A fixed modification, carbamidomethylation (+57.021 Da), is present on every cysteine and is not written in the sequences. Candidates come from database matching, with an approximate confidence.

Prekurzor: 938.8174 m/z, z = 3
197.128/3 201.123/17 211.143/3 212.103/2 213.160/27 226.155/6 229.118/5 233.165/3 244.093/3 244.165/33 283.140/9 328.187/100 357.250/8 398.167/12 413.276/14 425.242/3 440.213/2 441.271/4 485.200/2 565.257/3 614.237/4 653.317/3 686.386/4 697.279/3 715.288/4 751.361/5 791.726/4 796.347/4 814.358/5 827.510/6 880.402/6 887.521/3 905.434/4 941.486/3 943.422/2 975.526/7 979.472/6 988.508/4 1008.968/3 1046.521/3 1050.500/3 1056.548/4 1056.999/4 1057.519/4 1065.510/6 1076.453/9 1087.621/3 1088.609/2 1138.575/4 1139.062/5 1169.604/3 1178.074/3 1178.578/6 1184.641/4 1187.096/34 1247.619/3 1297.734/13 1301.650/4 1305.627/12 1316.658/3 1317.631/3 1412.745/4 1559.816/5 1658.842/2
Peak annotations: b3 = 328.19; y21²⁺ = 1187.10; y2 = 244.17; b2 = 213.16; internal-TV = 201.12; a4 = 413.28; y11 = 1297.73; internal-PGQD = 398.17; internal-PGQ = 283.14; y3 = 357.25; y7 = 827.51; y21-NH3²⁺ = 1178.58; y2-H2O = 226.16; internal-LD = 229.12; y13 = 1559.82; y17²⁺ = 988.51; y10 = 1184.64; y12 = 1412.75; b4 = 441.27; internal-QD = 244.09; internal-IP = 211.14; y21-H2O²⁺ = 1178.07; internal-PGQDS = 485.20
Interpretation: VLDIPGQDSETVFDIQNDRNSILPK selected as M+1 - very likely
Mods: none
Monoisotopic mass: 2812.4243 Da
Share of listed intensity explained: 66%
Cleavages seen: 11 of 24
Protein's organism: Homo sapiens
Stretches of unproven order: V1-L2, P5-D8, S9-V12, Q16-D18, R19-I22, P24-K25

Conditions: The sample comes from Homo sapiens. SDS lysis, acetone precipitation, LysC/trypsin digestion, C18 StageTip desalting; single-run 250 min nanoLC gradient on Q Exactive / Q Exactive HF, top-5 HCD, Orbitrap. Experimental condition: material: cell line; strain: OVKATE. The peptides result from digestion with trypsin. Frag. method: HCD.